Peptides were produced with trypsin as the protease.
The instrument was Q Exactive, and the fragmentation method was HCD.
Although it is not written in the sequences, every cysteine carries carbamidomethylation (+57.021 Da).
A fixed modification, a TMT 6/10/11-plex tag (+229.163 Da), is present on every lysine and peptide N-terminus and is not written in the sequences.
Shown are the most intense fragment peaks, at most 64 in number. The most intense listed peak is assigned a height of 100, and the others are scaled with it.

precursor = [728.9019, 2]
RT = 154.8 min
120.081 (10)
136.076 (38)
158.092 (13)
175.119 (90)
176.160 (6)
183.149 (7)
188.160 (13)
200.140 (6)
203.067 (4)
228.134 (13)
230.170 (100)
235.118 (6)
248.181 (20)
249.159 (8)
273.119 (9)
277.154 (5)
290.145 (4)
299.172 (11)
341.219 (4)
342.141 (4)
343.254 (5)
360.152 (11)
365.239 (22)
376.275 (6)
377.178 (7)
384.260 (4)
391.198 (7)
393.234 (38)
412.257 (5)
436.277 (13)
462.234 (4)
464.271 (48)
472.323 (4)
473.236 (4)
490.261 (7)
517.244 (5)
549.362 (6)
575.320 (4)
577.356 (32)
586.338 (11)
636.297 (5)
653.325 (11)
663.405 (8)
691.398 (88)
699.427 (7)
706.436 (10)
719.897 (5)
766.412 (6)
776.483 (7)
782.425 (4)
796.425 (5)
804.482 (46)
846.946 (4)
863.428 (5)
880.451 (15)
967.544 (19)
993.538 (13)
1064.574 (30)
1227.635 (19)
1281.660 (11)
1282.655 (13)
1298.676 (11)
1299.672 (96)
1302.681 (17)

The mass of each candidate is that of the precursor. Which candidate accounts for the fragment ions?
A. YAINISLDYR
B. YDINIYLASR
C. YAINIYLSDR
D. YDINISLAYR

The answer is C. Compare the matched b and y ions: 11 for A, 3 for B, 15 for C and 3 for D.

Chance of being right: 99%
Fragment matches:
  136.076 imm. Y
  158.092 y1-NH3
  175.119 y1
  200.140 internal IN-CO
  203.067 internal SD
  228.134 internal IN
  230.170 intact tag
  249.159 internal IY-CO
  273.119 y2-NH3
  277.154 internal IY
  290.145 y2
  299.172 internal AIN
  341.219 internal INI
  360.152 y3-NH3
  365.239 a1
  377.178 y3
  391.198 internal NIY
  393.234 b1
  412.257 internal AINI
  436.277 a2
  464.271 b2
  473.236 y4-NH3
  490.261 y4
  549.362 a3
  577.356 b3
  636.297 y5-NH3
  653.325 y5
  663.405 a4
  691.398 b4
  719.897 precursor-H2O++
  766.412 y6
  776.483 a5
  804.482 b5
  863.428 y7-NH3
  880.451 y7
  967.544 b6
  993.538 y8
  1064.574 y9